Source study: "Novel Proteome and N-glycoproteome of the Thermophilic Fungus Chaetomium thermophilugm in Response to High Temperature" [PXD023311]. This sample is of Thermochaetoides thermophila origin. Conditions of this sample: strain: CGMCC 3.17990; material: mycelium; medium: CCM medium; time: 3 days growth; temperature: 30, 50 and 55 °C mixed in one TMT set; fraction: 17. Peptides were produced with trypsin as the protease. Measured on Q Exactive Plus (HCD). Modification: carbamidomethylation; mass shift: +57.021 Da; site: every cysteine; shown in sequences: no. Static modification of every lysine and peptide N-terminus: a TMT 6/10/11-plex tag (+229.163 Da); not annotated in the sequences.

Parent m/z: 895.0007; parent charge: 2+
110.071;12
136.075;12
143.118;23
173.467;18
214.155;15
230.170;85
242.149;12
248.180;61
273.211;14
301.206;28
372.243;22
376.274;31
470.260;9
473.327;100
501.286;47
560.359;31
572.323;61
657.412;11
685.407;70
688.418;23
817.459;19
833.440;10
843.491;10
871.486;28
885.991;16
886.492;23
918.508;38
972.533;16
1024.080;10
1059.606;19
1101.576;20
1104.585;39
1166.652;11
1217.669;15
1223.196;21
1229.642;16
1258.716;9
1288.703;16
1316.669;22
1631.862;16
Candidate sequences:
#1 AAEALWTEQSPK [high, 99%]
Elemental formula: C75[13C]8H131N17[15N]2O24; Precursor mass error: +2.5 ppm; Share of listed intensity explained: 76%; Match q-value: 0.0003; Taxon: Chaetomium thermophilum; Measured neutral mass: 1787.987 Da; Order taken from the database: none
Interpreted peaks:
376.274	y1+
473.327	y2+
560.359	y3+
688.418	y4+
817.459	y5+
918.508	y6+
1104.585	y7+
1217.669	y8+
1288.703	y9+
301.206	b1+
372.243	b2+
501.286	b3+
572.323	b4+
685.407	b5+
871.486	b6+
972.533	b7+
1101.576	b8+
1229.642	b9+
1316.669	b10+
273.211	a1+
657.412	a5+
843.491	a6+
885.991	p-H2O++
230.170	tag ion
886.492	p-H2O++ isotope